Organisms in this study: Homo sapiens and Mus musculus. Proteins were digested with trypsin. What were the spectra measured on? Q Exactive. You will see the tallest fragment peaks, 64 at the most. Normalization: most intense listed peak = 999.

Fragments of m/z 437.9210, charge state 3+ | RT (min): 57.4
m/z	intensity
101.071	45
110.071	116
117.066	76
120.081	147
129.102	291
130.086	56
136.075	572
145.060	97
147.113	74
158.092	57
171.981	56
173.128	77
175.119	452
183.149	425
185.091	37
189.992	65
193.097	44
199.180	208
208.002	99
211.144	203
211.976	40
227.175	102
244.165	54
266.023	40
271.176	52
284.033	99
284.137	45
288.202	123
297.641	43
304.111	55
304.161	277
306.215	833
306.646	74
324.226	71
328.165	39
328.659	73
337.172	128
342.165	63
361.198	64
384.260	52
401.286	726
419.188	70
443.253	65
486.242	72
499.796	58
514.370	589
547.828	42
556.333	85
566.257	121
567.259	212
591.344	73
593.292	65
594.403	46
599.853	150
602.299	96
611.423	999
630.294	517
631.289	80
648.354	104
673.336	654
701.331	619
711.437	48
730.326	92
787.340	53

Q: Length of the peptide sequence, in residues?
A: 13 residues long.

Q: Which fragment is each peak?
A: 101.071 -> immonium Q | 117.066 -> GS-28 internal | 145.060 -> GS internal | 158.092 -> y1-17 | 175.119 -> y1 | 183.149 -> PI-28 internal | 199.180 -> IL-28 internal | 211.144 -> PI internal | 227.175 -> IL internal | 271.176 -> y2-17 | 288.202 -> y2 | 306.215 -> y5^2 | 306.646 -> b7-18^2 | 324.226 -> PIL internal | 342.165 -> b8-18^2 | 384.260 -> y3-17 | 401.286 -> y3 | 486.242 -> b5 | 514.370 -> y4 | 602.299 -> a7 | 611.423 -> y5 | 630.294 -> b7 | 673.336 -> a8 | 701.331 -> b8

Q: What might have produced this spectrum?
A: SQRGGSGAPILLR
Conf.: 0.99
Alternatives: nothing close

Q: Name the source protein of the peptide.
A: Persulfide dioxygenase ETHE1, mitochondrial (ETHE1, O95571, Homo sapiens), residues 14 to 26.